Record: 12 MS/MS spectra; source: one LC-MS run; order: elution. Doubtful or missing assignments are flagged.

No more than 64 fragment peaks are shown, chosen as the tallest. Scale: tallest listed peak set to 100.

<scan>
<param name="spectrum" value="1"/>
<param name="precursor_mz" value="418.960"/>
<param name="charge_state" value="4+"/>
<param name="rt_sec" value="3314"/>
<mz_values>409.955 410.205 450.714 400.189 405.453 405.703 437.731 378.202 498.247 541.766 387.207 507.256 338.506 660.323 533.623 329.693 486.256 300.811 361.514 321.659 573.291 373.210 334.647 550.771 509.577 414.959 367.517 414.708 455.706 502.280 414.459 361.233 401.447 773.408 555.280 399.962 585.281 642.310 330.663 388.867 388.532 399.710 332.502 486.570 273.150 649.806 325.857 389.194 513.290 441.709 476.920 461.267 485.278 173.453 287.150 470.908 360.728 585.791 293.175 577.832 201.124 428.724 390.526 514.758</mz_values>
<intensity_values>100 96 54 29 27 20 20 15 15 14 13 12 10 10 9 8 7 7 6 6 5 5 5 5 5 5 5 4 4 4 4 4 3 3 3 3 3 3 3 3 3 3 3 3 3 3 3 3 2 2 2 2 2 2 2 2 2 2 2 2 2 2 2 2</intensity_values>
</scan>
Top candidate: KIDESSLTGESDHVR
Confidence: likely, 80%
Identified fragments:
201.124	int. SL
287.150	b5²⁺
300.811	y8³⁺
321.659	b6-H2O²⁺
330.663	b6²⁺
338.506	y9³⁺
367.517	y10³⁺
378.202	b7-H2O²⁺
387.207	b7²⁺
400.189	y7²⁺
414.459	prec-H2O⁴⁺
414.708	prec-H2O⁴⁺ isotope
414.959	prec-H2O⁴⁺ 2nd isotope
428.724	b8-H2O²⁺
437.731	b8²⁺
441.709	y8-H2O²⁺
450.714	y8²⁺
486.256	b4
498.247	y9-H2O²⁺
507.256	y9²⁺
541.766	y10-H2O²⁺
550.771	y10²⁺
555.280	b5-H2O
573.291	b5
585.281	y11-H2O²⁺
642.310	b6-H2O
649.806	y12-H2O²⁺
660.323	b6
773.408	b7

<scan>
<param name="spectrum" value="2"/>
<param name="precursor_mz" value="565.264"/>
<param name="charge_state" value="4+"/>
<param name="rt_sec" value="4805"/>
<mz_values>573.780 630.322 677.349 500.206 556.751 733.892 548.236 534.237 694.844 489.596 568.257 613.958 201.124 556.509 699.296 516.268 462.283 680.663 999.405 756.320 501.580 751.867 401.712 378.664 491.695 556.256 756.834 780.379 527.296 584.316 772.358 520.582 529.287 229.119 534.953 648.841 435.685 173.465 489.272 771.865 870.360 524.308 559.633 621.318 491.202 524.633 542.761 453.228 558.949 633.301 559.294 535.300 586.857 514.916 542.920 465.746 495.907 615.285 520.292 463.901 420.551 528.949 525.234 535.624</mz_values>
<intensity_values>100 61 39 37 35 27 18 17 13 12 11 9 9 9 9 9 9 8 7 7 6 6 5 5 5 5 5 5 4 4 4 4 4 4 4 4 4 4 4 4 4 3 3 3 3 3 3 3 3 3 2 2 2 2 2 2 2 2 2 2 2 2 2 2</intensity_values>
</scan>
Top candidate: HMALDMGNEIDTQN[Deamidated]RQIDR
Confidence: likely, 75%
Also possible: HMALDMGNEIDTQNRQ[Deamidated]IDR - unlikely, 15%
Identified fragments (best match):
201.124	int. LD-CO
229.119	int. LD
378.664	b7²⁺
401.712	y6²⁺
420.551	y10³⁺
435.685	b8²⁺
453.228	b4
465.746	y7²⁺
491.202	b9-H2O²⁺
491.695	b9-NH3²⁺
500.206	b9²⁺
501.580	y12³⁺
516.268	y8²⁺
520.582	y13³⁺
548.236	b10-NH3²⁺
556.751	b10²⁺
568.257	b5
573.780	y9²⁺
621.318	y10-H2O²⁺
630.322	y10²⁺
694.844	y11²⁺
699.296	b6
751.867	y12²⁺
756.320	b7
771.865	y13-NH3²⁺
780.379	y13²⁺
870.360	b8
999.405	b9

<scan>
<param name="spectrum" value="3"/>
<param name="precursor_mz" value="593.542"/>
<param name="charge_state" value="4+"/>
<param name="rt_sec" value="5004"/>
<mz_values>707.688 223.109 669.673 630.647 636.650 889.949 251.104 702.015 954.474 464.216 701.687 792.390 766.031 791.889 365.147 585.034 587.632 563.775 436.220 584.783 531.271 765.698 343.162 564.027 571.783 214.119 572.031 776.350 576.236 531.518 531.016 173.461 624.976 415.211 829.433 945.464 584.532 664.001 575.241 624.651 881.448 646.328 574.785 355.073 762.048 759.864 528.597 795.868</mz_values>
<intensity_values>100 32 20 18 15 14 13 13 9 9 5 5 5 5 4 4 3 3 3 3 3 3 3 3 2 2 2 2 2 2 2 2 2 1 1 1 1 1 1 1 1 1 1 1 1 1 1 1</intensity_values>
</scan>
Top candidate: SYNVEPVYQHSHTGYYVLSK
Confidence: probable, 90%
Identified fragments:
214.119	int. NV
223.109	a2
251.104	b2
343.162	int. NVE
365.147	b3
436.220	a4
464.216	b4
531.016	y18⁴⁺
531.271	y18⁴⁺ isotope
531.518	y18⁴⁺ 2nd isotope
571.783	y19⁴⁺
572.031	y19⁴⁺ isotope
576.236	b5-NH3
636.650	y16³⁺
646.328	y11²⁺
669.673	y17³⁺
707.688	y18³⁺
762.048	y19³⁺
791.889	y13²⁺
792.390	y13²⁺ isotope
889.949	y15²⁺
945.464	y16-H2O²⁺
954.474	y16²⁺

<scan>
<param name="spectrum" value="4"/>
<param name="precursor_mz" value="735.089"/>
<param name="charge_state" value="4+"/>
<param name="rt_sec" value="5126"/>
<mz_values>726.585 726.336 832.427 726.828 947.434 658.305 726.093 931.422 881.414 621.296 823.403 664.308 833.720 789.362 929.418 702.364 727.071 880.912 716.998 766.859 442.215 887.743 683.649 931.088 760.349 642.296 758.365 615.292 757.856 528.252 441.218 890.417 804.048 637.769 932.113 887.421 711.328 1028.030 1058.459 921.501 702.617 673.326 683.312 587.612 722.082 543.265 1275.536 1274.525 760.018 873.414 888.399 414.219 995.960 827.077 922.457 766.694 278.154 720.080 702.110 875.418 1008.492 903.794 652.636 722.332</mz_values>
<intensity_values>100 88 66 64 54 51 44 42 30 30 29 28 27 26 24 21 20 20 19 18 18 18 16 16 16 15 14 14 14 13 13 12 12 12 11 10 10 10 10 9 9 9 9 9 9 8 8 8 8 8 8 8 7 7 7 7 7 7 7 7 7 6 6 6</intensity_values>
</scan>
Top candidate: TRGDLSQN[Deamidated]GRGSNSTLDTEGTFNSYMK
Confidence: probable, 90%
Identified fragments:
278.154	y2
441.218	y3
528.252	y4
587.612	b17³⁺
621.296	b18³⁺
637.769	y11-H2O²⁺
642.296	y5
664.308	b19³⁺
683.312	b20³⁺
683.649	b20³⁺ isotope
716.998	b21³⁺
757.856	b15-H2O²⁺
766.859	b15²⁺
789.362	y6
804.048	b23³⁺
823.403	b16²⁺
873.414	b8
880.912	b17²⁺
881.414	b17²⁺ isotope
890.417	y7
929.418	y8-H2O
931.088	b26³⁺
931.422	b26³⁺ isotope
947.434	y8
995.960	b19²⁺
1058.459	y9-H2O
1274.525	y11-H2O
1275.536	y11-NH3

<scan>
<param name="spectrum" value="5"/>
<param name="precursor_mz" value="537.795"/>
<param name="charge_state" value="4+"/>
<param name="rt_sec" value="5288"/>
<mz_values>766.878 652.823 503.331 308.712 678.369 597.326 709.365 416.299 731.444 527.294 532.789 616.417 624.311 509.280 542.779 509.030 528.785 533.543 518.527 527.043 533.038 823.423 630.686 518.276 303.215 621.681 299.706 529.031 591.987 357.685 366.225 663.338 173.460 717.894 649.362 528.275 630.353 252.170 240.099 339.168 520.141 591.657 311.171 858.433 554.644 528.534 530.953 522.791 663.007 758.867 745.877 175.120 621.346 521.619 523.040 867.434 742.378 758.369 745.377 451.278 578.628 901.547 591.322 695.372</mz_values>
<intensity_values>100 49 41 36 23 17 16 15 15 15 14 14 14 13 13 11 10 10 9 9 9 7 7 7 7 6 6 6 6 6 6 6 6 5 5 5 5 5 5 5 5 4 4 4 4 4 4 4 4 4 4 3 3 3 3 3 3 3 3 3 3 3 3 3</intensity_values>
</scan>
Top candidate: [Carbamyl]-SRPSSRPSSVYGLDLSIKR
Confidence: likely, 75%
Identified fragments:
175.120	y1
252.170	y4²⁺
299.706	y5-H2O²⁺
303.215	y2
308.712	y5²⁺
357.685	b6²⁺
366.225	y6²⁺
416.299	y3
451.278	y8²⁺
503.331	y4
533.543	prec-NH3⁴⁺
542.779	b10²⁺
616.417	y5
621.346	y17³⁺
621.681	y17³⁺ isotope
624.311	b11²⁺
652.823	b12²⁺
709.365	b13²⁺
731.444	y6
758.369	b14-NH3²⁺
758.867	b14-NH3²⁺ isotope
766.878	b14²⁺
823.423	b15²⁺
901.547	y8

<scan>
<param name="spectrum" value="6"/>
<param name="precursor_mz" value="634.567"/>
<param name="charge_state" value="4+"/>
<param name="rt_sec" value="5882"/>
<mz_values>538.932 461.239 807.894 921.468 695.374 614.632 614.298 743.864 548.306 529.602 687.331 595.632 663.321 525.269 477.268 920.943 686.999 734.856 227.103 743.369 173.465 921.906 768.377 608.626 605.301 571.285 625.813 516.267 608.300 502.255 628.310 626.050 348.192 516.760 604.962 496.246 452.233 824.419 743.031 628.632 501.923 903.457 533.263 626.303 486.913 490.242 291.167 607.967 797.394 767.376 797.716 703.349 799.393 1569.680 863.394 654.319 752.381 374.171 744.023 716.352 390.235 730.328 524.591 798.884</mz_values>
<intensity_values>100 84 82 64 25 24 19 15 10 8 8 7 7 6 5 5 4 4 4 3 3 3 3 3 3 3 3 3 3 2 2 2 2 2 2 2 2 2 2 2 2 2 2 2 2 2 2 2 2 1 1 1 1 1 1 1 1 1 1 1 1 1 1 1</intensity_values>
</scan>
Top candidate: no peptide assigned

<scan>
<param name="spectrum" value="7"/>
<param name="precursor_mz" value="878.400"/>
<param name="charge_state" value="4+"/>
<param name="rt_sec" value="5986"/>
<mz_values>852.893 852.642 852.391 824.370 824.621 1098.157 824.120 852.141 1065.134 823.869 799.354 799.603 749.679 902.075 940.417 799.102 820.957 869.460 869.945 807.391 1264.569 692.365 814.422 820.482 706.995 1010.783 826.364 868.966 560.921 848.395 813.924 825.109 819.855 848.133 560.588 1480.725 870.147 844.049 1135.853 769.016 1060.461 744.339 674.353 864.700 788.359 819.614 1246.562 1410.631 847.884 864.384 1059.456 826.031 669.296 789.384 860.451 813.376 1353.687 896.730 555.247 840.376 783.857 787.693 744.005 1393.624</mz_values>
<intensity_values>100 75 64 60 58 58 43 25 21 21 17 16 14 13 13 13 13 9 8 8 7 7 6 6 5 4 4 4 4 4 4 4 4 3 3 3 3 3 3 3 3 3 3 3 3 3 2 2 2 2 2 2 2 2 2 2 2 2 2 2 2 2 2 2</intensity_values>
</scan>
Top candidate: HGGYQPSDEHKTDLNPDNLQGGDDLDPNYVLS
Confidence: probable, 90%
Identified fragments:
560.588	b15³⁺
560.921	b15³⁺ isotope
669.296	b12²⁺
674.353	y6-H2O
692.365	y6
706.995	b19³⁺
749.679	b20³⁺
787.693	b22³⁺
789.384	y7-H2O
807.391	y7
826.031	b23³⁺
826.364	b23³⁺ isotope
840.376	b15²⁺
864.384	b24³⁺
902.075	b25³⁺
940.417	b26³⁺
1010.783	b28³⁺
1065.134	b29³⁺
1098.157	b30³⁺
1135.853	b31³⁺
1246.562	y12-H2O
1264.569	y12

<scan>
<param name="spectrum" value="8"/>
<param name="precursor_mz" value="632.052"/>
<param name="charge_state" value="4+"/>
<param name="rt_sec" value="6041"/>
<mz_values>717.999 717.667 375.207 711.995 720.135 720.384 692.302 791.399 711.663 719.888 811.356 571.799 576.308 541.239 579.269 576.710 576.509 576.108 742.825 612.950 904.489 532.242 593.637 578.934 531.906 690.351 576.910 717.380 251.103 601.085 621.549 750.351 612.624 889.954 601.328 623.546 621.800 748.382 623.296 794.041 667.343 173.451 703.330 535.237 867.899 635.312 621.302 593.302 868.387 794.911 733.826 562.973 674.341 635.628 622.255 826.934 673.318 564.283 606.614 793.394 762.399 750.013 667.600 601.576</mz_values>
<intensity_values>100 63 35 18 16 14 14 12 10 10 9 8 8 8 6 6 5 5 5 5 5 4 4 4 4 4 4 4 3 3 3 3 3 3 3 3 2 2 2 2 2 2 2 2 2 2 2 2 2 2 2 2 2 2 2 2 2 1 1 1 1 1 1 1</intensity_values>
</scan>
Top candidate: no confident match

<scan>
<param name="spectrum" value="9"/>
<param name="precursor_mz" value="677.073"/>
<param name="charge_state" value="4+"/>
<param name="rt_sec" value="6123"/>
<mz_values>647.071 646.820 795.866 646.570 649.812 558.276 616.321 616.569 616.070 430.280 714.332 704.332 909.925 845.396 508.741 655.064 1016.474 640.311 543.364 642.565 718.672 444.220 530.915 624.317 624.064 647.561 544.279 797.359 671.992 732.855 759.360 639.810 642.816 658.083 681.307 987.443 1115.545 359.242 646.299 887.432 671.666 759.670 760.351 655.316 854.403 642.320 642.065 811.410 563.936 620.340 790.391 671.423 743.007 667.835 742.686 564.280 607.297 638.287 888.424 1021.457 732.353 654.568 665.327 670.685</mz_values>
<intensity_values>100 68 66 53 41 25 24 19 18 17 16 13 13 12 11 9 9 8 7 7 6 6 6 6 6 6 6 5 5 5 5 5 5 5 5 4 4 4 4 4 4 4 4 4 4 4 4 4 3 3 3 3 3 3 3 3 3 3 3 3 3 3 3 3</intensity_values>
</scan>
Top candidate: KLS[Formyl]EC[Carbamidomethyl]LQEVYEPEWPGRDEANK
Confidence: possible, 40%
Identified fragments:
444.220	b7²⁺
508.741	b8²⁺
530.915	y13³⁺
558.276	b9²⁺
563.936	y14³⁺
639.810	b10²⁺
646.299	b5
649.812	y11²⁺
704.332	b11²⁺
714.332	y12²⁺
759.360	b6
795.866	y13²⁺
845.396	y14²⁺
887.432	b7
909.925	y15²⁺
987.443	b16²⁺
1016.474	b8
1115.545	b9

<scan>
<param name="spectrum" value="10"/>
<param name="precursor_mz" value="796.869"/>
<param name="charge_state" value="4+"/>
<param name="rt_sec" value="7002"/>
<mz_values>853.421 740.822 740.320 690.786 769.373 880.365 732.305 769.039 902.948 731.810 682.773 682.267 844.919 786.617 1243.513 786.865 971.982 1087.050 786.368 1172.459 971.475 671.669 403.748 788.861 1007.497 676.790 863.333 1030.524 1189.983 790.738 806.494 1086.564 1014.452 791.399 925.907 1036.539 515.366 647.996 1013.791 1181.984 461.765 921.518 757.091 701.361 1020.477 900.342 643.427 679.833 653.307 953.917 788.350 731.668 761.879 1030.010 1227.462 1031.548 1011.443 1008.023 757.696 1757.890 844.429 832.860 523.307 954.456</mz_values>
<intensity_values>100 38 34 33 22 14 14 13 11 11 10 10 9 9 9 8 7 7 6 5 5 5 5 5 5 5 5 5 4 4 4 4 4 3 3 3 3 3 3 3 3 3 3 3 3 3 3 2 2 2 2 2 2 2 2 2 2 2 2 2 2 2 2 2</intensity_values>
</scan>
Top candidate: no reliable match

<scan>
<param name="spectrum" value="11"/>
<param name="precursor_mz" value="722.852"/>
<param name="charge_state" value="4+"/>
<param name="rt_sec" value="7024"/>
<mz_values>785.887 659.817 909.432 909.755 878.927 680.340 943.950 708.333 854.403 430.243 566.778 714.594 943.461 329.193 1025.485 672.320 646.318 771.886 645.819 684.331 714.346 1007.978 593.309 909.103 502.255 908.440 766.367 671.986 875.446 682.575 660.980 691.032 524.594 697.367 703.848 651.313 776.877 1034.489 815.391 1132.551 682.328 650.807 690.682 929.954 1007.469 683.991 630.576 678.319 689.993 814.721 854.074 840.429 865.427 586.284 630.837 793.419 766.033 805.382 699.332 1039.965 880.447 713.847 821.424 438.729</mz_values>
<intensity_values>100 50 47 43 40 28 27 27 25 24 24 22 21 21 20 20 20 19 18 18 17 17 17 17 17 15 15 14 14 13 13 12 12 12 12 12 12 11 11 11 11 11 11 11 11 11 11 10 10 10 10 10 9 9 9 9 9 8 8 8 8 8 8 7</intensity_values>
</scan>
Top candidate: AAHFFSTLQEWPQTHQASIS[Formyl]YTGPR
Confidence: unlikely, 25%
Also possible: AAHFFSTLQEWPQTHQAS[Formyl]ISYTGPR - unlikely, 5%
Identified fragments (best match):
329.193	y3
430.243	y4
502.255	b9²⁺
566.778	b10²⁺
586.284	y15³⁺
593.309	y5
650.807	b11-H2O²⁺
651.313	b11-NH3²⁺
659.817	b11²⁺
660.980	b17³⁺
671.986	y17³⁺
672.320	y17³⁺ isotope
689.993	b18³⁺
699.332	b12-H2O²⁺
708.333	y6
766.033	b20³⁺
766.367	b20³⁺ isotope
776.877	y14-H2O²⁺
785.887	y14²⁺
821.424	y7
854.074	b22³⁺
854.403	b22³⁺ isotope
875.446	b8
878.927	y15²⁺
908.440	y8
943.461	y16²⁺
1007.469	y17²⁺
1007.978	y17²⁺ isotope
1025.485	b18-H2O²⁺
1034.489	b18²⁺
1132.551	b10

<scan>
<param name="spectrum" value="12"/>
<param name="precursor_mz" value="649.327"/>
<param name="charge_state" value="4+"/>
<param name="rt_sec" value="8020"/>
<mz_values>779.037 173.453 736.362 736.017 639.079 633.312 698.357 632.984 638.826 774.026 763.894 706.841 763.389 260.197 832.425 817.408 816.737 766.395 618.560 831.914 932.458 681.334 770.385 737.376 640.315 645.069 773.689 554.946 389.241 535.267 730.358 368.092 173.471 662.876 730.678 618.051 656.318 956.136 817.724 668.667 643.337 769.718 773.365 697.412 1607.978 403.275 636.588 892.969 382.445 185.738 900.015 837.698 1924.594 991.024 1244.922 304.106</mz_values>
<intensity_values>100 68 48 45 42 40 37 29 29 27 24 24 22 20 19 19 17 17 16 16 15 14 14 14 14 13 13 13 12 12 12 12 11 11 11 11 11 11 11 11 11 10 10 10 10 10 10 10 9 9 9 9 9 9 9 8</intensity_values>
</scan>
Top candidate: [Carbamyl]-RAQLADSFHLQQFFRDSDELK
Confidence: unlikely, 25%
Identified fragments:
260.197	y2
389.241	y3
535.267	b9²⁺
554.946	y13³⁺
632.984	y15³⁺
645.069	prec-NH3⁴⁺
668.667	b16³⁺
681.334	b6-NH3
698.357	b6
706.841	y11²⁺
736.017	b18³⁺
763.389	y12²⁺
763.894	y12²⁺ isotope
779.037	b19³⁺
816.737	b20³⁺
831.914	y13²⁺
932.458	b8

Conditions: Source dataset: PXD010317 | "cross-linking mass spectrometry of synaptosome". This sample is of Mus musculus origin. Experimental condition: run type: fraction series; strain: C57BL/6; material: cerebellum; extract: synaptosome fraction; treatment: DSSO cross-linking; fraction: SCX fraction 19. enzyme=trypsin. These are CID spectra acquired on LTQ Orbitrap Elite.